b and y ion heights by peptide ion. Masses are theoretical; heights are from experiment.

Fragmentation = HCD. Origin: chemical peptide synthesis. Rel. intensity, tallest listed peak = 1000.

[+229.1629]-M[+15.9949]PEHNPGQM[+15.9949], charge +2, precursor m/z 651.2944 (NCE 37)
{166.053, 180} y1;
{294.112, 90} y2;
{351.133, 110} y3;
{370.684, 220} b4^2;
{377.206, 240} b1;
{427.705, 510} b5^2;
{448.186, 1000} y4;
{476.231, 100} b6^2;
{504.742, 240} b7^2;
{562.229, 70} y5;
{568.771, 50} b8^2;
{603.301, 190} b3;
{740.360, 320} b4;
{854.403, 500} b5;
{925.383, 30} y8;
{1008.477, 20} b7

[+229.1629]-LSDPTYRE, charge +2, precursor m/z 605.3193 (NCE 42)
{148.060, 10} y1;
{304.162, 40} y2;
{343.254, 150} b1;
{430.286, 100} b2;
{467.225, 40} y3;
{531.793, 20} b7^2;
{545.313, 1000} b3;
{568.273, 10} y4;
{642.366, 40} b4;
{665.325, 950} y5;
{743.414, 110} b5;
{867.384, 20} y7;
{906.477, 20} b6

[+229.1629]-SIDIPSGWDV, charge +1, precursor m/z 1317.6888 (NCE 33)
{317.202, 70} b1;
{430.286, 70} b2;
{545.313, 1000} b3;
{658.397, 400} b4;
{660.299, 110} y6;
{773.383, 10} y7;
{842.482, 40} b6;
{899.504, 50} b7;
{1085.583, 20} b8

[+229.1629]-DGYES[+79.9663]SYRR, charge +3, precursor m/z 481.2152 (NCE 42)
{175.119, 590} y1;
{247.645, 40} y3^2;
{291.161, 70} y4^2;
{331.220, 20} y2;
{345.197, 330} b1;
{402.219, 1000} b2;
{565.282, 430} b3;
{694.325, 70} b4

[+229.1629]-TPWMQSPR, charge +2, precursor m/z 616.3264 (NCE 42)
{175.119, 400} y1;
{272.172, 470} y2;
{331.218, 980} b1;
{359.204, 170} y3;
{428.271, 30} b2;
{487.262, 150} y4;
{614.350, 610} b3;
{618.303, 260} y5;
{745.390, 370} b4;
{804.382, 200} y6;
{873.449, 170} b5;
{901.435, 1000} y7;
{960.481, 40} b6

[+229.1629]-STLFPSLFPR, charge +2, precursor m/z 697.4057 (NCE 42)
{175.119, 280} y1;
{272.172, 370} y2;
{317.202, 270} b1;
{418.250, 440} b2;
{419.240, 130} y3;
{531.334, 810} b3;
{532.324, 160} y4;
{619.356, 70} y5;
{678.402, 1000} b4;
{716.409, 370} y6;
{775.455, 50} b5;
{862.487, 420} b6;
{863.477, 260} y7;
{975.571, 120} b7;
{976.561, 170} y8;
{1077.609, 130} y9;
{1122.640, 40} b8